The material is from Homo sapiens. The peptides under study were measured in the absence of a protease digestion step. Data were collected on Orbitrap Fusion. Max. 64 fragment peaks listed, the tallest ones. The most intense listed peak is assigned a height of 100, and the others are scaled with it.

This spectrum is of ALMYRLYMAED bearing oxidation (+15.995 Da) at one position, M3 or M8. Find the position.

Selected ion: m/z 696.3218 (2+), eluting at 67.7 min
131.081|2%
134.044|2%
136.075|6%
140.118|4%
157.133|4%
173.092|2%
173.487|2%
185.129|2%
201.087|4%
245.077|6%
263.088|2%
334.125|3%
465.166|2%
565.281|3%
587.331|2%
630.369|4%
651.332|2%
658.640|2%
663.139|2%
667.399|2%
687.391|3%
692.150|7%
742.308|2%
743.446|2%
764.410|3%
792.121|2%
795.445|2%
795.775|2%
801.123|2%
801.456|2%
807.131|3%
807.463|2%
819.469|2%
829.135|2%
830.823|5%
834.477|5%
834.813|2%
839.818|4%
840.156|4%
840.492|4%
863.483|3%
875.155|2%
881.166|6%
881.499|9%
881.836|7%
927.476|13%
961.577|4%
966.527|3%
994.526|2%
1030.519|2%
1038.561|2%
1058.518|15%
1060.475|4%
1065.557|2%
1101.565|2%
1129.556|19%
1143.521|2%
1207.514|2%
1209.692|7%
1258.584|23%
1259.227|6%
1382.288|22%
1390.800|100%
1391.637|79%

Position of the modification: M3. Written out: ALM[Oxidation]YRLYMAED. Take b6 at 764.410, b7 at 927.476 and y8 at 1060.475: this evidence fits M3 and not M8.

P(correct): 0.99
Assigned peaks:
  134.044 y1
  136.075 immonium Y
  157.133 a2
  185.129 b2
  245.077 y2-H2O
  263.088 y2
  334.125 y3
  465.166 y4
  565.281 b9++
  587.331 b5-CH4SO
  651.332 b5
  764.410 b6
  863.483 b7-CH4SO
  927.476 b7
  1030.519 a8
  1058.518 b8
  1060.475 y8
  1065.557 b9-CH4SO
  1101.565 a9
  1129.556 b9
  1143.521 y9-CH4SO
  1207.514 y9
  1391.637 prec